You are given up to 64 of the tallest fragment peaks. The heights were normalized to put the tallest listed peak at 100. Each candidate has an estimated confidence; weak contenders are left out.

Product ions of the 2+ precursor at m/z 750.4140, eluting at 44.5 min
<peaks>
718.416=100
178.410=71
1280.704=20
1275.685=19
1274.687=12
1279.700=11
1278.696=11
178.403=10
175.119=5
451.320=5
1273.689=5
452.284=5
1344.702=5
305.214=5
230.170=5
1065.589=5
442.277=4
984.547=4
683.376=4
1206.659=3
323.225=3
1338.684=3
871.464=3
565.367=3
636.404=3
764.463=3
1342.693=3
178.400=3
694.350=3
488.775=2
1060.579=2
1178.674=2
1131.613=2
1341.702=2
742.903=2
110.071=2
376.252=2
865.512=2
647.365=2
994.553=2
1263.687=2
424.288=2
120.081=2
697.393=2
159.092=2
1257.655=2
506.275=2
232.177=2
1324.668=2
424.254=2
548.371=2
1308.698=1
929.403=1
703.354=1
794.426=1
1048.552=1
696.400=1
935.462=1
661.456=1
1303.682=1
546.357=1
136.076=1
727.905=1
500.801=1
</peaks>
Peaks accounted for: [(120.081, "Imm-F"), (175.119, "y1"), (305.214, "intact tag"), (424.288, "a1"), (442.277, "y4-CH4SO"), (452.284, "b1"), (506.275, "y4"), (565.367, "b2"), (636.404, "b3"), (718.416, "precursor-CH4SO^2"), (764.463, "b4"), (865.512, "b5"), (871.464, "y8-CH4SO"), (935.462, "y8"), (984.547, "y9-CH4SO"), (994.553, "b6"), (1048.552, "y9"), (1065.589, "b7"), (1178.674, "b8")]
Top candidate: [TMTpro]-FLAQTEALM[Oxidation]R (90%)
Mods: a TMTpro tag on the N-terminus and oxidation on M9
Monoisotopic mass: 1498.8138 Da
Mass error: -0.3 ppm
Matched intensity: 39%
Species: Homo sapiens
Neutral mass: 1498.813 Da
Order not fixed by the main ion series: none

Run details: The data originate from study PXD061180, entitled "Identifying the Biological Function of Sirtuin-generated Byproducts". Sample from Homo sapiens. The sample: strain: HCT116; material: cell lysate; extract: soluble fraction after 48-58 °C heat gradient; multiplexed treatments: water control, O-acetyl-ADP-ribose, ADP-ribose, nicotinamide, NAD, AMP (1 mM each). Cleaved with trypsin. The spectra come from Orbitrap Fusion Lumos, and fragmentation was by HCD.